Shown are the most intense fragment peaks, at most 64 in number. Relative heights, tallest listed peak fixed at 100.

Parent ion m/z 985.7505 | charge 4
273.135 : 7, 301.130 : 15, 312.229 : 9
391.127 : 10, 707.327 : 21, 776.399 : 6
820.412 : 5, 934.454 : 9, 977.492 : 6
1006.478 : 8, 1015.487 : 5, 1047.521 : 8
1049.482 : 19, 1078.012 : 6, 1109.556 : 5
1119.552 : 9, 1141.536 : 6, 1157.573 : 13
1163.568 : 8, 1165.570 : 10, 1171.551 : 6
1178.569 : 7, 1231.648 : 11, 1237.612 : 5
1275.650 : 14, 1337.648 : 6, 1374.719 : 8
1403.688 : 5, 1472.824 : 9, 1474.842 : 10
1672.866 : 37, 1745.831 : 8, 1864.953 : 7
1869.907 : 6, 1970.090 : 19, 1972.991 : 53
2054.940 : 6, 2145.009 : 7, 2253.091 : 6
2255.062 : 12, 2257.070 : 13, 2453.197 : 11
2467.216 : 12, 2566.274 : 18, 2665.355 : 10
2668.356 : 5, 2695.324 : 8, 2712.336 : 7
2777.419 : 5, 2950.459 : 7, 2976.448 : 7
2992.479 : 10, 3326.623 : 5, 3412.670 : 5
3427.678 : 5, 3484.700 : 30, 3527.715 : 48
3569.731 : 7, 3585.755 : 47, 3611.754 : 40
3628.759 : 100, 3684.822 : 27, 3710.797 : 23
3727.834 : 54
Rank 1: VLVTGGSGYIGSHTC(+57.02)VQLLQSGHDVVILDNLC(+57.02)NSK(+43.01)R
Est. probability: 0.35
Precursor neutral mass: 3938.973 Da
Fragment annotation:
| m/z | ion |
|---|---|
| 707.327 | y5 |
| 820.412 | y6 |
| 934.454 | y7 |
| 1049.482 | y8 |
| 1275.650 | y10 |
| 1374.719 | y11 |
| 2712.336 | y23 |
| 3326.623 | y29 |
| 1109.556 | y29 3+ |
| 1157.573 | y31 3+ |
| 3527.715 | y32 |
| 3628.759 | y33 |
| 3727.834 | y34 |
| 312.229 | b3 |
| 2467.216 | b24 |
| 2566.274 | b25 |
| 2665.355 | b26 |
| 1047.521 | y18-NH3 2+ |
| 2695.324 | y23-NH3 |
| 2976.448 | y26-NH3 |
| 3611.754 | y33-NH3 |
| 3710.797 | y34-NH3 |

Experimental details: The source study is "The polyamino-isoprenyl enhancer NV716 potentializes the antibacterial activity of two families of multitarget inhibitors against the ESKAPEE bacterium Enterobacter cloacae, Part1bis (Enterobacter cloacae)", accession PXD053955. The material is from Enterobacter cloacae. Conditions of this sample: strain: ATCC 23355; material: cell lysate; extract: streptavidin enrichment of click-labelled proteins. The digestion used trypsin. Mass spectrometer used: Q Exactive Plus. Note that fragments of known charge are reported as if singly charged.